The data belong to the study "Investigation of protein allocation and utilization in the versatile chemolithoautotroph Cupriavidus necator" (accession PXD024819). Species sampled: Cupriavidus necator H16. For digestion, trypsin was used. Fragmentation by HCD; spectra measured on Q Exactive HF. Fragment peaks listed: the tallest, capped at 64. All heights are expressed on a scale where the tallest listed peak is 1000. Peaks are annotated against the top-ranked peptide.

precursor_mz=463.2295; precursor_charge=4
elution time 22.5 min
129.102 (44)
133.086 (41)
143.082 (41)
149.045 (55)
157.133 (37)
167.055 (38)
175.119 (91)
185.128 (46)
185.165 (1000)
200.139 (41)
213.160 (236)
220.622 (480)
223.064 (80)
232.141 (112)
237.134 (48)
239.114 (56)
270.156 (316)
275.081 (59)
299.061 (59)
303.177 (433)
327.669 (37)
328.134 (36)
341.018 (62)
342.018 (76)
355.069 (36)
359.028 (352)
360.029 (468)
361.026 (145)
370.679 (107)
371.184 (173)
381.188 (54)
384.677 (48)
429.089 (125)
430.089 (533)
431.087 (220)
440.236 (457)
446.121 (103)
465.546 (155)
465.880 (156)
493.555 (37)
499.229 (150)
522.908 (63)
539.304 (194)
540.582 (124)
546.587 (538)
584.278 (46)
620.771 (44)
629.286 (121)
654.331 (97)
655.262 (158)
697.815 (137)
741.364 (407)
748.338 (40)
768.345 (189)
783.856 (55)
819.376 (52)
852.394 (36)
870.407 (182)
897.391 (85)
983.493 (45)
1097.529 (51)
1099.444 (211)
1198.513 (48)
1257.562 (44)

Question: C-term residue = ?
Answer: Arginine (R)

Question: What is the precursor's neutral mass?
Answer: 1848.889 Da, where the mass equals 4 times (m/z − 1.00728).

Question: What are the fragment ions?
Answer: internal AA at 143.082 | internal IA-CO at 157.133 | y1 at 175.119 | internal IA at 185.128 | a2 at 185.165 | b2 at 213.160 | y4^2+ at 220.622 | y2 at 232.141 | internal VH at 237.134 | internal TH at 239.114 | y5^2+ at 270.156 | internal C[+57.0215]N at 275.081 | y3 at 303.177 | y6^2+ at 327.669 | y7^2+ at 371.184 | internal AATH at 381.188 | y4 at 440.236 | y12^3+ at 465.546 | y12^3+ M+1 at 465.880 | y13^3+ at 499.229 | y14^3+ at 522.908 | y5 at 539.304 | y15^3+ at 546.587 | y16^3+ at 584.278 | y11-NH3^2+ at 620.771 | y11^2+ at 629.286 | y6 at 654.331 | y12^2+ at 697.815 | y7 at 741.364 | y13^2+ at 748.338 | y14^2+ at 783.856 | y15^2+ at 819.376 | y8-H2O at 852.394 | y8 at 870.407 | y9 at 983.493 | y10 at 1097.529 | y11 at 1257.562

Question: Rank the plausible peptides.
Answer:
* VIAATHC[+57.0215]NLESDVHAGR, 99%

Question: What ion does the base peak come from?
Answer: The peak at m/z 185.165 belongs to a2, i.e. the first 2 residues (VI), charge 1+, minus CO.

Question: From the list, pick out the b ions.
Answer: b2.